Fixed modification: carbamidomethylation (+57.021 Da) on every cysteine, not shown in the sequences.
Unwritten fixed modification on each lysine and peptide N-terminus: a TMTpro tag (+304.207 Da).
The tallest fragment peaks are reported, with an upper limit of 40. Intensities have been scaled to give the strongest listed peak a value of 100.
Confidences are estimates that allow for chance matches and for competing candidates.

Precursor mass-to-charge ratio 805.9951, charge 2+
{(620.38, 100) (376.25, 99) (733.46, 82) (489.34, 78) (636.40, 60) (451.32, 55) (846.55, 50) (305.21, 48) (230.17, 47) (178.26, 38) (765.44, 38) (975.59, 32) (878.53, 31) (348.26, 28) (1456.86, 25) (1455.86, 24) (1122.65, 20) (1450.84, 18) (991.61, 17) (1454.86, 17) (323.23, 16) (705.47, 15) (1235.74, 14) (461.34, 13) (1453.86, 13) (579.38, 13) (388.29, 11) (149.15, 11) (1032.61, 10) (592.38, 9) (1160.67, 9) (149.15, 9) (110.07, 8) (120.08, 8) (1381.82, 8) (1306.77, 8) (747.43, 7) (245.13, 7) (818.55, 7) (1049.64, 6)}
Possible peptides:
#1 AIMLLEGQK (near certain, 99%)
Theoretical neutral mass: 1609.9722 Da
Intensity explained: 76%
Backbone bonds with an ion: 8 of 8
Protein: Epimerase family protein SDR39U1 (Sdr39u1, Q5M8N4)
Position in protein: 258-266
Residues whose order the peaks leave open: none
Ions assigned:
{(620.38, 100) [b3+] (376.25, 99) [b1+] (733.46, 82) [b4+] (489.34, 78) [b2+] (636.40, 60) [y3+] (451.32, 55) [y1+] (846.55, 50) [b5+] (305.21, 48) [tag ion] (230.17, 47) [unknown] (178.26, 38) [unknown] (765.44, 38) [y4+] (975.59, 32) [b6+] (878.53, 31) [y5+] (348.26, 28) [a1+] (1456.86, 25) [unknown] (1455.86, 24) [unknown] (1122.65, 20) [y7+] (1450.84, 18) [unknown] (991.61, 17) [y6+] (1454.86, 17) [unknown] (323.23, 16) [unknown] (705.47, 15) [a4+] (1235.74, 14) [y8+] (461.34, 13) [a2+] (1453.86, 13) [unknown] (579.38, 13) [y2+] (388.29, 11) [unknown] (149.15, 11) [unknown] (1032.61, 10) [b7+] (592.38, 9) [a3+] (1160.67, 9) [b8+] (149.15, 9) [unknown] (110.07, 8) [unknown] (120.08, 8) [unknown] (1381.82, 8) [unknown] (1306.77, 8) [unknown] (747.43, 7) [y4-H2O+] (245.13, 7) [int IM] (818.55, 7) [a5+] (1049.64, 6) [unknown]}

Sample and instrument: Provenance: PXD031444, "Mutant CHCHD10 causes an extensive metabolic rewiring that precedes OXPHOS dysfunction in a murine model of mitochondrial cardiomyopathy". Sample from Mus musculus. Experimental condition: material: heart. The protein sample was treated with trypsin for digestion. Instrument: Orbitrap Fusion Lumos (fragmentation by HCD).